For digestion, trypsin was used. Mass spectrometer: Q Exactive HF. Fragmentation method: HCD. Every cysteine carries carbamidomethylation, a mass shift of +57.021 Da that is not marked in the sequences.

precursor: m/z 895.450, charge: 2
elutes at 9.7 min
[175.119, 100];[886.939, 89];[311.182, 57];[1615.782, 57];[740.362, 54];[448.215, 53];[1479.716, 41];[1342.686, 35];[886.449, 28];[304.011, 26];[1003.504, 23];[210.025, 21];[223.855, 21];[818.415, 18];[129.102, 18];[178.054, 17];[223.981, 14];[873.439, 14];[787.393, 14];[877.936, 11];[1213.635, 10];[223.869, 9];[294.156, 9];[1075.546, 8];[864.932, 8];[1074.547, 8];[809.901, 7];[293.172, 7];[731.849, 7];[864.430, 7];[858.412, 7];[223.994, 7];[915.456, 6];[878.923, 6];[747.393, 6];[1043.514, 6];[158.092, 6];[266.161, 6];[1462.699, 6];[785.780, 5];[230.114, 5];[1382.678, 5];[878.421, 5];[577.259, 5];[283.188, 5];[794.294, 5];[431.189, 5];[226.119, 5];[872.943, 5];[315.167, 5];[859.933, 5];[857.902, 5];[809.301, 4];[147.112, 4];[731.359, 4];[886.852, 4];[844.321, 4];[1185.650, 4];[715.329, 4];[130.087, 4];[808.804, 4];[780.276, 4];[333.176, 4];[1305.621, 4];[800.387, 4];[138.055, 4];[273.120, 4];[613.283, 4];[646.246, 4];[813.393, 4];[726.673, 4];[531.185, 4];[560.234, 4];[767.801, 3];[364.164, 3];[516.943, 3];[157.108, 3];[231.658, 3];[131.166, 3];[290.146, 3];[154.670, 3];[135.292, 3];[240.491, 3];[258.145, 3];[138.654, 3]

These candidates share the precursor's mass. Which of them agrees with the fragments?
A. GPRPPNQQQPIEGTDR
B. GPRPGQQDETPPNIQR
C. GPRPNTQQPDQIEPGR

Option A, GPRPPNQQQPIEGTDR.

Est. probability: 99%
Fragment annotation: y1-H2O = 157.108, y1-NH3 = 158.092, y1 = 175.119, internal-QP = 226.119, y2-NH3 = 273.120, a3 = 283.188, y2 = 290.146, b3-H2O = 293.172, b3-NH3 = 294.156, b3 = 311.182, y4-NH3 = 431.189, y4 = 448.215, y5-NH3 = 560.234, y5 = 577.259, internal-PIEGTD = 613.283, y13-H2O++ = 731.359, y13-NH3++ = 731.849, y13++ = 740.362, b7 = 747.393, y7 = 787.393, y14-NH3++ = 809.901, y14++ = 818.415, b8-NH3 = 858.412, precursor-H2O++ = 886.449, precursor-NH3++ = 886.939, y8 = 915.456, b9 = 1003.504, y9 = 1043.514, a11 = 1185.650, b11 = 1213.635, b12 = 1342.686, y12 = 1382.678, y13-NH3 = 1462.699, y13 = 1479.716, b15 = 1615.782